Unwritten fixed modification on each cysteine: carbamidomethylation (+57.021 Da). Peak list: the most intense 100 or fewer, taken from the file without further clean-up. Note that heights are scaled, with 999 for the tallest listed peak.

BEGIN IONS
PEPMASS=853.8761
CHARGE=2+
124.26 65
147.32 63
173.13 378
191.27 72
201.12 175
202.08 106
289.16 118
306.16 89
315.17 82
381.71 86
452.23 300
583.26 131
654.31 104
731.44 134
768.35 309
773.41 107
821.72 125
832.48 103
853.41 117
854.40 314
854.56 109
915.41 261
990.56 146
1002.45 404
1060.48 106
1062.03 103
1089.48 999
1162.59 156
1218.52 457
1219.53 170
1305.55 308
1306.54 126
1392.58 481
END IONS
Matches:
1. SLNSSESSFNAMYGGR (99%)
Modified residues: none; Molecular formula: C70H107N21O27S; Theoretical neutral mass: 1705.7366 Da; Precursor mass error: +0.6 ppm; Intensity explained: 70%; Bond coverage: 12 of 15; Order taken from the database: S1-L2, G14-R16
Assigned peaks: {"1089.48": "y10", "1392.58": "y13", "1218.52": "y11", "1002.45": "y9", "173.13": "a2", "768.35": "y7", "1305.55": "y12", "452.23": "y4", "915.41": "y8", "201.12": "b2", "1219.53": "y11 iso1", "583.26": "y5", "289.16": "y3", "202.08": "int. NS", "654.31": "y6", "315.17": "b3"}

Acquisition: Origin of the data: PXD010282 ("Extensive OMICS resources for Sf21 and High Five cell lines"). The study's record names Spodoptera frugiperda and Trichoplusia ni. Sample details: strain: High Five; material: cells; extract: tryptic peptides, high pH reversed-phase prefractionated; method: MaxQuant Andromeda peak list, HCD FTMS. The proteins underwent trypsin digestion. Multiply charged fragments may be listed at their singly charged m/z, since the data were charge-deconvoluted.